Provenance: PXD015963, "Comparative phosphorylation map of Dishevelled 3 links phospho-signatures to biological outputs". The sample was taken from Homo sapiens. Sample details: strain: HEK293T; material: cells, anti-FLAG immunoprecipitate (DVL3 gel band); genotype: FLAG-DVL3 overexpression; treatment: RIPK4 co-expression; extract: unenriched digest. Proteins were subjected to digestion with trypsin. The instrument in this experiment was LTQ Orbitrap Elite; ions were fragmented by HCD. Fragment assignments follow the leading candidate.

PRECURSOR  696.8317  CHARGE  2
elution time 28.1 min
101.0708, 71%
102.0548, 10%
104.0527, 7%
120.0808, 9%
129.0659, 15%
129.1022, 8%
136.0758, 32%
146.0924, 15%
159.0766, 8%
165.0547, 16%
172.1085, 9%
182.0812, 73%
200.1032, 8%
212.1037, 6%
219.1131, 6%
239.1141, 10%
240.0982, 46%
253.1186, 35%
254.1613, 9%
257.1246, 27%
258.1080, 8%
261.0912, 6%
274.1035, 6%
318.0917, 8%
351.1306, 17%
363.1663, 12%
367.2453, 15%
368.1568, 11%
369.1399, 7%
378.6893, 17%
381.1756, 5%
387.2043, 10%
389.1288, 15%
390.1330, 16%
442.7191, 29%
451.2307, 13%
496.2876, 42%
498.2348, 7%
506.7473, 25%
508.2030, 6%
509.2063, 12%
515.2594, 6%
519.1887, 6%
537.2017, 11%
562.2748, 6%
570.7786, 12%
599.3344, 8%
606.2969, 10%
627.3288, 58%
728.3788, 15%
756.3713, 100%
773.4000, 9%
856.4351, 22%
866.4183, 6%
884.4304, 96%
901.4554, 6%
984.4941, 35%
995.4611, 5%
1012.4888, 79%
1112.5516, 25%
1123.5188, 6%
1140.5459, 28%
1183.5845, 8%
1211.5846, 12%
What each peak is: 182.0812 = y_1 +Y, 253.1186 = y_2 +A, 381.1756 = y_3 +Q, 254.1613 = b_2 +RP, 367.2453 = b_3 +L, 496.2876 = b_4 +E, 627.3288 = b_5 +M, 756.3713 = b_6 +E, 378.6893 = b_6(2+), 884.4304 = b_7 +Q, 442.7191 = b_7(2+), 1012.4888 = b_8 +Q, 506.7473 = b_8(2+), 1140.5459 = b_9 +Q, 570.7786 = b_9(2+), 1211.5846 = b_10 +A, 606.2969 = b_10(2+), 363.1663 = y_3-H2O, 866.4183 = b_7-H2O, 995.4611 = b_8-NH3, 498.2348 = b_8-NH3(2+), 1123.5188 = b_9-NH3, 599.3344 = a_5, 728.3788 = a_6, 856.4351 = a_7, 984.4941 = a_8, 1112.5516 = a_9, 1183.5845 = a_10, 172.1085 = int QA-CO, 200.1032 = int QA, 240.0982 = int EQ-H2O, 257.1246 = int QQ, 258.1080 = int EQ, 261.0912 = int EM, 390.1330 = int EME, 101.0708 = immonium Q, 102.0548 = immonium E, 104.0527 = immonium M, 136.0758 = immonium Y
Candidate peptides: {"RPLEMEQQQAY": "99%"}
Calculated mass: 1391.6503 Da | Mass error: -1.1 ppm | Share of listed intensity explained: 81% | From protein: Heterogeneous nuclear ribonucleoprotein U-like protein 1 (HNRNPUL1, Q9BUJ2) | Protein's organism: Homo sapiens | Cleavage: one end was not made by the enzyme